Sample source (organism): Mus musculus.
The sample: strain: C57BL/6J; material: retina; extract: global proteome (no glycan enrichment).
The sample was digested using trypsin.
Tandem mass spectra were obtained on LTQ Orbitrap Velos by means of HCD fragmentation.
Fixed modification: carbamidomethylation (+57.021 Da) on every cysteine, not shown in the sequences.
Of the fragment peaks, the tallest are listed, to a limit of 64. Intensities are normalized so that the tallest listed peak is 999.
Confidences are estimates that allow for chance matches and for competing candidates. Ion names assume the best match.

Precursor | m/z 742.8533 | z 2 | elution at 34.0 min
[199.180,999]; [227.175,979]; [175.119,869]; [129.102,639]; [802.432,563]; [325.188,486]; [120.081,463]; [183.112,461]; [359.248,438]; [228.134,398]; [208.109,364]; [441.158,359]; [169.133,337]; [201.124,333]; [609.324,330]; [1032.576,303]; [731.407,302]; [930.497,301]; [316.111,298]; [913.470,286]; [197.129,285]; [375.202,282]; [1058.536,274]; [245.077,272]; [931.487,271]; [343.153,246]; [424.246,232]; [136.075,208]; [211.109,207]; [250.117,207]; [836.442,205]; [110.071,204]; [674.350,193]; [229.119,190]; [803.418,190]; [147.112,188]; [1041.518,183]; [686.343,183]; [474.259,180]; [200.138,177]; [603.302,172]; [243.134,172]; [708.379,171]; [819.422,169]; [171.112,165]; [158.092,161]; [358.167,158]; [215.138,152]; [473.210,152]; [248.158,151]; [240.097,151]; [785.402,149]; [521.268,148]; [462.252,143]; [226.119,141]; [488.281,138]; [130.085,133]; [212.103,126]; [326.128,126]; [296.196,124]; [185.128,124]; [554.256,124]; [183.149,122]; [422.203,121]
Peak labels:
- 158.092: y1-NH3
- 175.119: y1
- 183.112: a2
- 211.109: b2
- 326.128: b3
- 358.167: y3-NH3
- 375.202: y3
- 441.158: b4
- 488.281: y4
- 554.256: b5
- 674.350: y5
- 785.402: y6-NH3
- 802.432: y6
- 913.470: y7-H2O
Putative peptide: (pyro)-EVDDLEQWIAER - likely
Precursor neutral mass: 1483.692 Da